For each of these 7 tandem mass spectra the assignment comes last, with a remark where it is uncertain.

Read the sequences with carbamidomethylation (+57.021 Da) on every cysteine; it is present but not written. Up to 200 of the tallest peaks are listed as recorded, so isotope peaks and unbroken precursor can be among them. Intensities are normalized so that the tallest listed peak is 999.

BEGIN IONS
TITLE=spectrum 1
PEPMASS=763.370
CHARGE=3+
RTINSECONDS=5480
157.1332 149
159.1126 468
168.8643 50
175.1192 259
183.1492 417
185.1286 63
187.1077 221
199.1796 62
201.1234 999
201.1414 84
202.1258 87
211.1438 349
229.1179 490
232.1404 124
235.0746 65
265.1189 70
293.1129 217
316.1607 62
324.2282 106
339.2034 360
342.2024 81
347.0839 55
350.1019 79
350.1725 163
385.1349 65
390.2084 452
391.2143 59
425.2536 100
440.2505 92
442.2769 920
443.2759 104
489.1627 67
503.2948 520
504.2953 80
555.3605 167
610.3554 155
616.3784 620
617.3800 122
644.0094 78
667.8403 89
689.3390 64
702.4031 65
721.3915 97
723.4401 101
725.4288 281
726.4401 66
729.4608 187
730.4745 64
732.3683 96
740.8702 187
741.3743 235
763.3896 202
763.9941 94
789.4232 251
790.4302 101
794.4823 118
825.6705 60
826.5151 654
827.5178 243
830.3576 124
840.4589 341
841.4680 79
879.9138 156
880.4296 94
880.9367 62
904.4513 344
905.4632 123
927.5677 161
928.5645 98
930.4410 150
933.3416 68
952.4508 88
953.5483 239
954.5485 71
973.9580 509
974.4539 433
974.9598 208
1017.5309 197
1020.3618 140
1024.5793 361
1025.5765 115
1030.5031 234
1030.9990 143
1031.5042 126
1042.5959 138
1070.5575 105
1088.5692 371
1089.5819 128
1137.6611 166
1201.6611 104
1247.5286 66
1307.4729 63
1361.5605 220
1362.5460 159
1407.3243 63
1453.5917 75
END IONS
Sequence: DLLSTYDFPGDDTPIIIGSAR with a sodium ion in place of a proton (+21.982 Da) (unlocalised) - 90%
What each peak is: 175.12 is y1 | 390.21 is y4 | 503.29 is y5 | 616.38 is y6 | 729.46 is y7 | 826.52 is y8 | 927.57 is y9 | 1042.60 is y10 | 740.87 is y14^2 | 879.91 is y16^2 | 930.44 is y17^2 | 973.96 is y18^2 | 1030.50 is y19^2 | 229.12 is b2 | 342.20 is b3 | 1361.56 is b12 | 316.16 is y3-NH3 | 1024.58 is y10-H2O | 732.37 is y14-NH3^2 | 201.12 is a2 | 183.15 is PI-CO internal | 211.14 is PI internal | 265.12 is TY internal | 324.23 is PII internal | 202.13 is a2 isotope | 391.21 is y4 isotope | 504.30 is y5 isotope | 617.38 is y6 isotope | 741.37 is y14^2 isotope | 827.52 is y8 isotope | 928.56 is y9 isotope | 974.45 is y18^2 isotope | 974.96 is y18^2 2nd isotope | 1025.58 is y10-H2O isotope | 1031.00 is y19^2 isotope | 1031.50 is y19^2 2nd isotope

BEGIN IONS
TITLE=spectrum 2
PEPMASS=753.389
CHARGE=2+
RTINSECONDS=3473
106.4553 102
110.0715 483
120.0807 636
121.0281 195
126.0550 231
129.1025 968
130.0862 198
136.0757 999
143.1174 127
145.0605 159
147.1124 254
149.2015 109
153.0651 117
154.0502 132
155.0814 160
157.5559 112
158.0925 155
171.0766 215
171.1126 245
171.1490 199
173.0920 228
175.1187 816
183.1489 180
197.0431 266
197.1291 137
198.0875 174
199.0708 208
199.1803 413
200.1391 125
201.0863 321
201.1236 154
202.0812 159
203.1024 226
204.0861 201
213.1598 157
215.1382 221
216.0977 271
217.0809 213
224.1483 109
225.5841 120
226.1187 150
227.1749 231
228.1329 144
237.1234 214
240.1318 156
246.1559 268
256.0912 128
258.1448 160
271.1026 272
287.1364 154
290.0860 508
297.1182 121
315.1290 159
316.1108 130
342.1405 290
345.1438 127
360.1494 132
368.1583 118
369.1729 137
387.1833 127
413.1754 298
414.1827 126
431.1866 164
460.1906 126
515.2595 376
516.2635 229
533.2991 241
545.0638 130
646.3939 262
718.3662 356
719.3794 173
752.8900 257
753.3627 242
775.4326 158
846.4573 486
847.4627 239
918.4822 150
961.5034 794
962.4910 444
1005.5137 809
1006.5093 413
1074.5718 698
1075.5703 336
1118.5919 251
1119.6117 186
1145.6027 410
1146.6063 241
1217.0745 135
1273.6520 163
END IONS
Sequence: SGSGAALDAEIASSIR isolated at M+1 - 90%
What each peak is: 175.12 is y1 | 533.30 is y5 | 646.39 is y6 | 775.43 is y7 | 846.46 is y8 | 961.50 is y9 | 1074.57 is y10 | 1145.60 is y11 | 1273.65 is y13 | 145.06 is b2 | 360.15 is b5 | 431.19 is b6 | 158.09 is y1-NH3 | 271.10 is b4-H2O | 342.14 is b5-H2O | 413.18 is b6-H2O | 198.09 is SGA-H2O internal | 202.08 is GSG internal | 216.10 is SGA internal | 316.11 is DAE internal | 414.18 is b6-H2O isotope | 847.46 is y8 isotope | 1075.57 is y10 isotope | 1146.61 is y11 isotope

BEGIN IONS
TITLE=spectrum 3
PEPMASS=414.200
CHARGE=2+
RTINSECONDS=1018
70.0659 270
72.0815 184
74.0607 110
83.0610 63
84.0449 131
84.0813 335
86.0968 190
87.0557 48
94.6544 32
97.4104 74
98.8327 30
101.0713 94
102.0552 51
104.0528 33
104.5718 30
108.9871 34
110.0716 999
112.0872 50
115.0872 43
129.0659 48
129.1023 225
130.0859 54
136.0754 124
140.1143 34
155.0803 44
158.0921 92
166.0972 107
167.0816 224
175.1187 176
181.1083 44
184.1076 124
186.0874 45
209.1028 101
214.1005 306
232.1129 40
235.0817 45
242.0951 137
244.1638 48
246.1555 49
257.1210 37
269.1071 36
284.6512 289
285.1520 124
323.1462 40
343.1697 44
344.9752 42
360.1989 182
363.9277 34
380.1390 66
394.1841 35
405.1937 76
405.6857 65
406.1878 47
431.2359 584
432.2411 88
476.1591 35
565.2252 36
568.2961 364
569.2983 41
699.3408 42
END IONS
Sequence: QMHANAR - 99%
What each peak is: 175.12 is y1 | 246.16 is y2 | 360.20 is y3 | 431.24 is y4 | 568.30 is y5 | 284.65 is y5^2 | 699.34 is y6 | 158.09 is y1-NH3 | 343.17 is y3-NH3 | 242.10 is b2-H2O | 380.14 is b3-NH3 | 101.07 is a1 | 232.11 is a2 | 405.19 is precursor-H2O^2 | 405.69 is precursor-NH3^2 | 181.11 is HA-CO internal | 186.09 is AN internal | 209.10 is HA internal | 269.11 is MH internal | 323.15 is HAN internal | 394.18 is HANA internal | 84.04 is immonium Q-NH3 | 87.06 is immonium N | 104.05 is immonium M | 110.07 is immonium H | 112.09 is immonium R-NH3 | 285.15 is y5^2 isotope | 406.19 is precursor-NH3^2 isotope | 432.24 is y4 isotope | 569.30 is y5 isotope

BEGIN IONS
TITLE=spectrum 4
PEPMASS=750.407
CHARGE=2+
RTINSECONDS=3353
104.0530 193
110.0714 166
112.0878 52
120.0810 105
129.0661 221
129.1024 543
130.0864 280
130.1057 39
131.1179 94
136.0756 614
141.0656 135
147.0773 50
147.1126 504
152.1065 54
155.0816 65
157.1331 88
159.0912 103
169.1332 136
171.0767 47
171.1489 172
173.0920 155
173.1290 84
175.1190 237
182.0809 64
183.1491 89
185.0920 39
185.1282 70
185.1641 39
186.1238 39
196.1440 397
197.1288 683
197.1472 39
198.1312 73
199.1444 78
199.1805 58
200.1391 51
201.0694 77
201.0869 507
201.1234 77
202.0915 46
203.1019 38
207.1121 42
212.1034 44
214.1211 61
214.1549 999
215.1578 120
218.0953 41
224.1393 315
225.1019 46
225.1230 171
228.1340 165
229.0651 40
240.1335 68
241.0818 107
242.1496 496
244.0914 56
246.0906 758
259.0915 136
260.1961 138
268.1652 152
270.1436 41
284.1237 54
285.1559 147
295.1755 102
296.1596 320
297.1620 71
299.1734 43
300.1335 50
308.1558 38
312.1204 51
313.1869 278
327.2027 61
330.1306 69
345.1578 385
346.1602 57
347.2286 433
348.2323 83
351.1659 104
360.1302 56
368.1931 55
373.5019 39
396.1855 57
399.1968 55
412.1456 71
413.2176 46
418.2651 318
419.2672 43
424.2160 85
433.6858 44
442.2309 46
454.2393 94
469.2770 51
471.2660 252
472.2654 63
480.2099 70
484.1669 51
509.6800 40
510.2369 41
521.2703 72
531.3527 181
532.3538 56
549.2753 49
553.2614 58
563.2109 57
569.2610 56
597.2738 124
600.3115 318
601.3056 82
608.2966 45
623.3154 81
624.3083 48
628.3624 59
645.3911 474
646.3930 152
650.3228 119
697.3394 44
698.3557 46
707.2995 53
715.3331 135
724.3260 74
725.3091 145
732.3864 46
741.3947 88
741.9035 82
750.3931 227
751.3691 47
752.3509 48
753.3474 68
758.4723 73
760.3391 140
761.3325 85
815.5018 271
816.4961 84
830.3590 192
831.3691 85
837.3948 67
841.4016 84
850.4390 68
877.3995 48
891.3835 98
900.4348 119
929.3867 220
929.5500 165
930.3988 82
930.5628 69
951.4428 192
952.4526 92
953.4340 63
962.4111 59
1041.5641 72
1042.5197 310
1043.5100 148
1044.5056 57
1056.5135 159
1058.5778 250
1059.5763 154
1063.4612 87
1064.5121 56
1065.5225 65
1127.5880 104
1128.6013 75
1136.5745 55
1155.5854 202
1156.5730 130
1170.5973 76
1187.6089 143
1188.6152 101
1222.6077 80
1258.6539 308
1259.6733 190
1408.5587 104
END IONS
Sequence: unidentified

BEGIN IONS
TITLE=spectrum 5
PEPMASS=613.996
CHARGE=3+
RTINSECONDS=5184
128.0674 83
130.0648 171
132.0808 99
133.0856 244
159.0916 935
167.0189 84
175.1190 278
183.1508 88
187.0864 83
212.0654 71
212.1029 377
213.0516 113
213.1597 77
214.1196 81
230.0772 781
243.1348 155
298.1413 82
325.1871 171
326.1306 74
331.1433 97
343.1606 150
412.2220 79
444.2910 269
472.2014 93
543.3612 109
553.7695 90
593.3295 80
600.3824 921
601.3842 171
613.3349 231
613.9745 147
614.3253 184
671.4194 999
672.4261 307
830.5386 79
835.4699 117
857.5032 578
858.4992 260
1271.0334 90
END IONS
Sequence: DNLEVSPNLWAGVGLVR isolated at M+1 - 95%
What each peak is: 175.12 is y1 | 444.29 is y4 | 543.36 is y5 | 600.38 is y6 | 671.42 is y7 | 857.50 is y8 | 230.08 is b2 | 343.16 is b3 | 472.20 is b4 | 212.07 is b2-H2O | 213.05 is b2-NH3 | 326.13 is b3-NH3 | 212.10 is PN internal | 213.16 is LV internal | 214.12 is GVG internal | 243.13 is LE internal | 325.19 is PNL internal | 412.22 is SPNL internal | 159.09 is immonium W | 601.38 is y6 isotope | 672.43 is y7 isotope | 858.50 is y8 isotope

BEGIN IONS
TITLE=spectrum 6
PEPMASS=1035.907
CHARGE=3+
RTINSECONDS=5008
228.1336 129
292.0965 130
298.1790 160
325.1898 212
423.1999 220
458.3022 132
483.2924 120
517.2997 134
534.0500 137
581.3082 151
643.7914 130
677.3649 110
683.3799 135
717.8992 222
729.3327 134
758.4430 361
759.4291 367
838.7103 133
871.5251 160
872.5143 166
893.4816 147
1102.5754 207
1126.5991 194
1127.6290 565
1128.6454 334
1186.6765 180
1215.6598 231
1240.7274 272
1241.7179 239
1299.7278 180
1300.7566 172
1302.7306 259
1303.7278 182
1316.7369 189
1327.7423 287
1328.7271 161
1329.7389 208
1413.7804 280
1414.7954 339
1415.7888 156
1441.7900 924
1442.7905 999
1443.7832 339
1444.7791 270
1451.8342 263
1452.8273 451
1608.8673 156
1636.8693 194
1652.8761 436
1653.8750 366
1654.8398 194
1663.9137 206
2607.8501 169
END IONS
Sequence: TTLWTRPTGSLLNPNPNLGAQLLQADLAK isolated at M+2 - 85% / TTLWTRPTGSLLNPNPN(deam)LGAQLLQADLAK isolated at M+1 - 5%
Either deamidation, or the instrument picked a heavier isotope.
What each peak is for the first candidate: 517.30 is y5 | 758.44 is y7 | 871.53 is y8 | 1127.63 is y11 | 1240.73 is y12 | 1451.83 is y14 | 759.43 is b6 | 1327.74 is b12 | 1441.79 is b13 | 1652.88 is b15 | 1329.74 is b25^2 | 717.90 is y14-NH3^2 | 1442.79 is y27-NH3^2 | 298.18 is b3-H2O | 1413.78 is a13 | 228.13 is LN internal | 325.19 is LNP internal | 423.20 is NPNP internal | 483.29 is QLLQ internal | 581.31 is PNLGAQ internal | 1414.80 is a13 isotope | 1415.79 is a13 2nd isotope | 1452.83 is y14 isotope | 1653.88 is b15 isotope

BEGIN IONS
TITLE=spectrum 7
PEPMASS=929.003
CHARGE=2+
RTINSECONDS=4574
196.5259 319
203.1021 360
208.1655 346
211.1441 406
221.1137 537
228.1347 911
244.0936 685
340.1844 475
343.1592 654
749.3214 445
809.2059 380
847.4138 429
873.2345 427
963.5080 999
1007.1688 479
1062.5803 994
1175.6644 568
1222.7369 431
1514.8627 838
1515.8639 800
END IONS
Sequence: VQDPLEIVGLRDTTVTT - 90%
What each peak is: 221.11 is y2 | 963.51 is y9 | 1062.58 is y10 | 1175.66 is y11 | 228.13 is b2 | 343.16 is b3 | 203.10 is y2-H2O | 211.14 is PL internal | 244.09 is QD internal | 340.18 is PLE internal

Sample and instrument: Digestion was done with trypsin. Data were collected with HCD fragmentation on Q Exactive.